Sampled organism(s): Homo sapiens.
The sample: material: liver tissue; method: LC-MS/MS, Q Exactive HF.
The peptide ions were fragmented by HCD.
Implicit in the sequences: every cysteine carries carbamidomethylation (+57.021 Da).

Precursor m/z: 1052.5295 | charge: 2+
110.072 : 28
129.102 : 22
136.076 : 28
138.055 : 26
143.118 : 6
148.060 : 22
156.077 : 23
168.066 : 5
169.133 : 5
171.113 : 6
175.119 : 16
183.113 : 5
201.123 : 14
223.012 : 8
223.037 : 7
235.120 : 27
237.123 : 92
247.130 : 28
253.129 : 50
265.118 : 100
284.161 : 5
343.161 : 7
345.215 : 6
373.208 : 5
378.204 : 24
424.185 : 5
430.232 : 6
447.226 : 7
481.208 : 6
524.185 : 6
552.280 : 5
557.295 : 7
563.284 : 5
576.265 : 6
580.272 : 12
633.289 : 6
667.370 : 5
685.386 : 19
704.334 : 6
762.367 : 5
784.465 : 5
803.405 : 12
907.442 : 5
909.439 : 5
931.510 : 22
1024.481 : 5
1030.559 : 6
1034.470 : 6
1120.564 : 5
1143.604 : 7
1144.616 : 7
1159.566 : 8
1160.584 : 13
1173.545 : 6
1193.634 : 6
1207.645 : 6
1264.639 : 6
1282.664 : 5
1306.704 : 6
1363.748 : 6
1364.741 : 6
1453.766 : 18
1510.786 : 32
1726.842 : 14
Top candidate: TYLSEGPYYVKPVSTTAVE
Probability correct: 0.99
Monoisotopic mass: 2103.0412 Da
Bond coverage: 10 of 18
Observed mass: 2103.044 Da
Order not fixed by the main ion series: T1-Y2, S4-E5, P7-Y8, P12-A17
Explained peaks:
110.072 : 28 ?
129.102 : 22 ?
136.076 : 28 immonium Y
138.055 : 26 ?
143.118 : 6 internal AV-CO
148.060 : 22 y1+
156.077 : 23 ?
168.066 : 5 ?
169.133 : 5 ?
171.113 : 6 internal AV
175.119 : 16 ?
183.113 : 5 internal LS-H2O
201.123 : 14 internal LS
223.012 : 8 ?
223.037 : 7 ?
235.120 : 27 ?
237.123 : 92 a2+
247.130 : 28 y2+
253.129 : 50 ?
265.118 : 100 b2+
284.161 : 5 internal PVS
343.161 : 7 ?
345.215 : 6 ?
373.208 : 5 internal TTAV
378.204 : 24 b3+
424.185 : 5 internal PYY
430.232 : 6 ?
447.226 : 7 b4-H2O+
481.208 : 6 internal GPYY
524.185 : 6 ?
552.280 : 5 ?
557.295 : 7 internal PVSTTA
563.284 : 5 ?
576.265 : 6 b5-H2O+
580.272 : 12 ?
633.289 : 6 b6-H2O+
667.370 : 5 ?
685.386 : 19 ?
704.334 : 6 ?
762.367 : 5 ?
784.465 : 5 ?
803.405 : 12 y8+
907.442 : 5 ?
909.439 : 5 ?
931.510 : 22 y9+
1024.481 : 5 ?
1030.559 : 6 y10+
1034.470 : 6 ?
1120.564 : 5 ?
1143.604 : 7 ?
1144.616 : 7 ?
1159.566 : 8 ?
1160.584 : 13 ?
1173.545 : 6 b10+
1193.634 : 6 y11+
1207.645 : 6 ?
1264.639 : 6 ?
1282.664 : 5 ?
1306.704 : 6 ?
1363.748 : 6 ?
1364.741 : 6 ?
1453.766 : 18 y13+
1510.786 : 32 y14+
1726.842 : 14 y16+